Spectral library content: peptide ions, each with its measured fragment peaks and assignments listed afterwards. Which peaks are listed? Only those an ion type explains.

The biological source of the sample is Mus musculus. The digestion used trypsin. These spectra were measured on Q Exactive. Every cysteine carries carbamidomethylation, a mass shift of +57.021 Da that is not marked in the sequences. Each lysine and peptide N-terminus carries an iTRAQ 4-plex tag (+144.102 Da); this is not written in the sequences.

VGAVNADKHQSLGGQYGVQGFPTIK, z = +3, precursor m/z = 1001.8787
	145.109=0.48 [cleaved tag]
	181.097=0.09 [PT-H2O internal]
	199.108=0.07 [PT internal]
	216.182=0.11 [a1]
	244.177=0.14 [b1]
	291.215=0.88 [y1]
	301.199=0.11 [b2]
	344.241=0.23 [a3]
	372.236=0.54 [b3]
	404.299=0.40 [y2]
	443.309=0.10 [a4]
	471.304=0.26 [b4]
	505.347=0.15 [y3]
	584.388=0.12 [y4-H2O]
	585.348=0.17 [b5]
	590.836=0.10 [b9^2]
	602.400=1.00 [y4]
	654.867=0.15 [b10^2]
	656.384=0.08 [b6]
	689.378=0.13 [b11-H2O^2]
	698.385=0.10 [b11^2]
	749.468=0.09 [y5]
	771.412=0.28 [b7]
	806.488=0.14 [y6]
	875.978=0.11 [b15^2]
	917.525=0.08 [y7-NH3]
	986.020=0.09 [b17^2]
	1043.609=0.10 [b8]
	1180.666=0.06 [b9]
Match probability: 99%